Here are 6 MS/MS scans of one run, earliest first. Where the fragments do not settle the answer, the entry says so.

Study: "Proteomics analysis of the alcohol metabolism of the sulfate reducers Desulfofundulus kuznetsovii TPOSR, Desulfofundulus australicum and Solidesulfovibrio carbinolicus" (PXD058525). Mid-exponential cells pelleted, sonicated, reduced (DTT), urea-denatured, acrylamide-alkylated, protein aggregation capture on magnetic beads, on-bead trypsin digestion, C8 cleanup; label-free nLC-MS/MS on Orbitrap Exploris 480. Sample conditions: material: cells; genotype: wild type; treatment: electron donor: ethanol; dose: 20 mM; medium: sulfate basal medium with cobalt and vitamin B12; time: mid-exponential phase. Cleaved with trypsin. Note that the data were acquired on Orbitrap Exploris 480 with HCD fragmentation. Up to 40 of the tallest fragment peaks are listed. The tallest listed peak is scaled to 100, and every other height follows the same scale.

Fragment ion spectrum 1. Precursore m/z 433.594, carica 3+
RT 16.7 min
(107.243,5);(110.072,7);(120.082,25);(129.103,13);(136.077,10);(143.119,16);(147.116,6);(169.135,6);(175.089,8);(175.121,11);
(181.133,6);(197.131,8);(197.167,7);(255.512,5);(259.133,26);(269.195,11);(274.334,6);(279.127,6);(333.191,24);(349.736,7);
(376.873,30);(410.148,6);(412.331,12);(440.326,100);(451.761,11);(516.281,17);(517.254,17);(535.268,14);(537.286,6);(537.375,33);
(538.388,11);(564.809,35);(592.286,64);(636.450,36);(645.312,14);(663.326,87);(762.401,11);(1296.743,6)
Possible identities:
1. KVVIPVAGW(ox)GTR | fairly confident
PTMs: oxidation on W9
Formula: C60H99N17O15
Theoretical neutral mass: 1297.7507 Da
Annotated peaks:
(107.243,5) "unknown";(110.072,7) "unknown";(120.082,25) "unknown";(129.103,13) "unknown";(136.077,10) "unknown";(143.119,16) "unknown";(147.116,6) "unknown";(169.135,6) "int. PV-CO";(175.089,8) "unknown";(175.121,11) "y1";
(181.133,6) "unknown";(197.131,8) "int. PV";(197.167,7) "unknown";(255.512,5) "unknown";(259.133,26) "y4-H2O²⁺";(269.195,11) "b5²⁺";(274.334,6) "unknown";(279.127,6) "unknown";(333.191,24) "y3";(349.736,7) "unknown";
(376.873,30) "unknown";(410.148,6) "unknown";(412.331,12) "a4";(440.326,100) "b4";(451.761,11) "unknown";(516.281,17) "unknown";(517.254,17) "y4-H2O";(535.268,14) "y4";(537.286,6) "unknown";(537.375,33) "b5";
(538.388,11) "unknown";(564.809,35) "unknown";(592.286,64) "y5";(636.450,36) "b6";(645.312,14) "y6-H2O";(663.326,87) "y6";(762.401,11) "y7";(1296.743,6) "unknown"

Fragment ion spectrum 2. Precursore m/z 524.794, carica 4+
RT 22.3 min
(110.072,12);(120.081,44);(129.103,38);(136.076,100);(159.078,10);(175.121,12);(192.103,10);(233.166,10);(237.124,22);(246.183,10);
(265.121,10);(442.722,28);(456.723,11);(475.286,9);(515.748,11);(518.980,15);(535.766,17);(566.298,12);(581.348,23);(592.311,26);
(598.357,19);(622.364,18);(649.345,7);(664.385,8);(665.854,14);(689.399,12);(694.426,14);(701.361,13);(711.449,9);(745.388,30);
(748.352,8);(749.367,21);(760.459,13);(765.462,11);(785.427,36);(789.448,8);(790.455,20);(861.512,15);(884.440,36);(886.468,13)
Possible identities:
1. AGGAKPVLAFLSTHPTDEKR isolated at M+1 | fairly confident
PTMs: none
Formula: C93H151N27O28
Theoretical neutral mass: 2094.1222 Da
Annotated peaks:
(110.072,12) "H immonium";(120.081,44) "F immonium";(129.103,38) "unknown";(136.076,100) "unknown";(159.078,10) "unknown";(175.121,12) "y1";(192.103,10) "unknown";(233.166,10) "unknown";(237.124,22) "unknown";(246.183,10) "unknown";
(265.121,10) "unknown";(442.722,28) "unknown";(456.723,11) "unknown";(475.286,9) "unknown";(515.748,11) "unknown";(518.980,15) "unknown";(535.766,17) "y9²⁺";(566.298,12) "unknown";(581.348,23) "b7";(592.311,26) "y10²⁺";
(598.357,19) "b13-H2O²⁺";(622.364,18) "unknown";(649.345,7) "unknown";(664.385,8) "unknown";(665.854,14) "y11²⁺";(689.399,12) "unknown";(694.426,14) "b8";(701.361,13) "y12²⁺";(711.449,9) "unknown";(745.388,30) "y6";
(748.352,8) "unknown";(749.367,21) "unknown";(760.459,13) "unknown";(765.462,11) "b9";(785.427,36) "unknown";(789.448,8) "unknown";(790.455,20) "unknown";(861.512,15) "unknown";(884.440,36) "unknown";(886.468,13) "unknown"

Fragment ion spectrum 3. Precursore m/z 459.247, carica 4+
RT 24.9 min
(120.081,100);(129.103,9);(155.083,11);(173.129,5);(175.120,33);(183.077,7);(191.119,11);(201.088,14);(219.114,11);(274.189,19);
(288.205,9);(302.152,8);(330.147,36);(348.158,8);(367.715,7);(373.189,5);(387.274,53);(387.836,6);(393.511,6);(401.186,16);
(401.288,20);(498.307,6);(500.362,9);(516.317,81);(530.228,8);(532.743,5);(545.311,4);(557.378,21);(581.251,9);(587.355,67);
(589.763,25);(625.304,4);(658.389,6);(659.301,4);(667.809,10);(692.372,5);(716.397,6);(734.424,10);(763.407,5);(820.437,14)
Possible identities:
1. KILDQGQAGDNVGVLLR + a calcium ion in place of two protons (+37.947 Da) (site open) | tentative
Annotated peaks:
(120.081,100) "unknown";(129.103,9) "unknown";(155.083,11) "unknown";(173.129,5) "unknown";(175.120,33) "y1";(183.077,7) "unknown";(191.119,11) "unknown";(201.088,14) "unknown";(219.114,11) "unknown";(274.189,19) "unknown";
(288.205,9) "y2";(302.152,8) "unknown";(330.147,36) "unknown";(348.158,8) "unknown";(367.715,7) "unknown";(373.189,5) "unknown";(387.274,53) "unknown";(387.836,6) "unknown";(393.511,6) "unknown";(401.186,16) "unknown";
(401.288,20) "y3";(498.307,6) "unknown";(500.362,9) "y4";(516.317,81) "unknown";(530.228,8) "unknown";(532.743,5) "b10²⁺";(545.311,4) "unknown";(557.378,21) "y5";(581.251,9) "b11-NH3²⁺";(587.355,67) "unknown";
(589.763,25) "b11²⁺";(625.304,4) "unknown";(658.389,6) "unknown";(659.301,4) "b13-NH3²⁺";(667.809,10) "b13²⁺";(692.372,5) "unknown";(716.397,6) "unknown";(734.424,10) "unknown";(763.407,5) "unknown";(820.437,14) "unknown"

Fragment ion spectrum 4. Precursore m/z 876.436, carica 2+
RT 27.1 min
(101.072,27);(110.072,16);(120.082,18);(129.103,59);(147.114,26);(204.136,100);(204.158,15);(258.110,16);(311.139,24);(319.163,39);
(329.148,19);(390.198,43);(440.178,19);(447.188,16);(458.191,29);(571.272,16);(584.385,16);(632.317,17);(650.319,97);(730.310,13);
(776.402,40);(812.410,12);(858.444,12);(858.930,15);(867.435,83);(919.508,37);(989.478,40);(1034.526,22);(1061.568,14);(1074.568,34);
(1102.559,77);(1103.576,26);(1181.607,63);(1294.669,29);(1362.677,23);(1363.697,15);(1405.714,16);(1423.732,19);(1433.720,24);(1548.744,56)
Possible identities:
1. EAQEIFDRIPYADGK | confident
PTMs: none
Formula: C78H118N20O26
Theoretical neutral mass: 1750.8526 Da
Annotated peaks:
(101.072,27) "Q immonium";(110.072,16) "unknown";(120.082,18) "F immonium";(129.103,59) "y1-H2O";(147.114,26) "y1";(204.136,100) "y2";(204.158,15) "unknown";(258.110,16) "int. QE";(311.139,24) "b3-H2O";(319.163,39) "y3";
(329.148,19) "b3";(390.198,43) "y4";(440.178,19) "b4-H2O";(447.188,16) "int. PYAD";(458.191,29) "b4";(571.272,16) "b5";(584.385,16) "unknown";(632.317,17) "unknown";(650.319,97) "y6";(730.310,13) "unknown";
(776.402,40) "y13²⁺";(812.410,12) "unknown";(858.444,12) "unknown";(858.930,15) "unknown";(867.435,83) "precursor-H2O²⁺";(919.508,37) "y8";(989.478,40) "b8";(1034.526,22) "y9";(1061.568,14) "unknown";(1074.568,34) "a9";
(1102.559,77) "b9";(1103.576,26) "unknown";(1181.607,63) "y10";(1294.669,29) "unknown";(1362.677,23) "b11";(1363.697,15) "unknown";(1405.714,16) "y12-H2O";(1423.732,19) "y12";(1433.720,24) "b12";(1548.744,56) "b13"

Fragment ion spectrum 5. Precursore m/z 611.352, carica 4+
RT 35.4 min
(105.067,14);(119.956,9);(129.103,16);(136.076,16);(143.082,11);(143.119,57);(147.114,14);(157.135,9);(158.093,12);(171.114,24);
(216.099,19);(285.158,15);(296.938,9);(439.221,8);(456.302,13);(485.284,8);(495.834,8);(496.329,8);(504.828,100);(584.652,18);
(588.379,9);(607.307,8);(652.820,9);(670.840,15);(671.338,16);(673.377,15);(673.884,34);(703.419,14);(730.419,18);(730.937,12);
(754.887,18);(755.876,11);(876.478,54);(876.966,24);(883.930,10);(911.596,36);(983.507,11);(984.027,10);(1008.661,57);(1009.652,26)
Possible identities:
1. AVNAADALHSVQGSLPPILAEKLK | fairly confident
PTMs: none
Formula: C109H184N30O33
Theoretical neutral mass: 2441.3642 Da
Annotated peaks:
(105.067,14) "unknown";(119.956,9) "unknown";(129.103,16) "y1-H2O";(136.076,16) "unknown";(143.082,11) "int. AA";(143.119,57) "a2";(147.114,14) "y1";(157.135,9) "unknown";(158.093,12) "unknown";(171.114,24) "b2";
(216.099,19) "unknown";(285.158,15) "b3";(296.938,9) "unknown";(439.221,8) "unknown";(456.302,13) "y8²⁺";(485.284,8) "unknown";(495.834,8) "unknown";(496.329,8) "unknown";(504.828,100) "y9²⁺";(584.652,18) "unknown";
(588.379,9) "y5";(607.307,8) "unknown";(652.820,9) "b14-NH3²⁺";(670.840,15) "unknown";(671.338,16) "unknown";(673.377,15) "unknown";(673.884,34) "unknown";(703.419,14) "unknown";(730.419,18) "unknown";(730.937,12) "unknown";
(754.887,18) "unknown";(755.876,11) "unknown";(876.478,54) "unknown";(876.966,24) "unknown";(883.930,10) "unknown";(911.596,36) "y8";(983.507,11) "unknown";(984.027,10) "unknown";(1008.661,57) "y9";(1009.652,26) "unknown"

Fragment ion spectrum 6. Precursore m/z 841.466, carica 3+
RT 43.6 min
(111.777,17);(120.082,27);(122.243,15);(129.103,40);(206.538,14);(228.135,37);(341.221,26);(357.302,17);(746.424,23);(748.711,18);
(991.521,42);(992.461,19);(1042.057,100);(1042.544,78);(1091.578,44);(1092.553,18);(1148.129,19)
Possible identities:
1. AGVLVTGTEIASGIIEDKFEPVVR with a sodium ion in place of a proton (+21.982 Da) (unlocalised) | tentative
Annotated peaks:
(111.777,17) "unknown";(120.082,27) "F immonium";(122.243,15) "unknown";(129.103,40) "unknown";(206.538,14) "unknown";(228.135,37) "b3";(341.221,26) "b4";(357.302,17) "unknown";(746.424,23) "y6";(748.711,18) "unknown";
(991.521,42) "y18²⁺";(992.461,19) "unknown";(1042.057,100) "y19²⁺";(1042.544,78) "unknown";(1091.578,44) "y20²⁺";(1092.553,18) "unknown";(1148.129,19) "y21²⁺"